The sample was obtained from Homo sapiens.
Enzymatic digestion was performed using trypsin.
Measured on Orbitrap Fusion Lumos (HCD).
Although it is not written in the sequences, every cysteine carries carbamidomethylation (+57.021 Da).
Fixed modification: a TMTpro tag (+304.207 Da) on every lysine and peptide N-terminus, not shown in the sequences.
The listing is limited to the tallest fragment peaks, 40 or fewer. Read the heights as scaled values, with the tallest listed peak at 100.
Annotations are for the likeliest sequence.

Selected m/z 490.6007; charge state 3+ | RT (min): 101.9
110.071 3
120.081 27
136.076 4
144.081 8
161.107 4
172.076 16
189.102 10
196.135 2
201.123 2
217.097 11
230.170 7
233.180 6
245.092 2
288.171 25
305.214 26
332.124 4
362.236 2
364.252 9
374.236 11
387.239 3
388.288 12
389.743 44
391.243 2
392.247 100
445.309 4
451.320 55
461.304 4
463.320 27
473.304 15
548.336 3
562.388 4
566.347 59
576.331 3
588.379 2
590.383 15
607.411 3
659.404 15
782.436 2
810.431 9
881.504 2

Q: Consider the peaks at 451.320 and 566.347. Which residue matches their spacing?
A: The spacing comes out at 115.027. That corresponds to aspartate (D), residue mass 115.027.

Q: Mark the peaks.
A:
immonium F 120.081
tag ion 305.214
a1+ 364.252
b1+ 392.247
y1+ 451.320
a2+ 463.320
b2-H2O+ 473.304
y2-H2O+ 548.336
a3+ 562.388
y2+ 566.347
b3+ 590.383
b4-H3PO4+ 659.404
y4-H3PO4+ 782.436
y5-H3PO4+ 881.504

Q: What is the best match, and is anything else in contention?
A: SVVS(ph)FDK, near certain, 99%

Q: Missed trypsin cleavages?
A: There are none.

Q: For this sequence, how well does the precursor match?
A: Computed m/z 490.6014, giving -1.4 ppm error.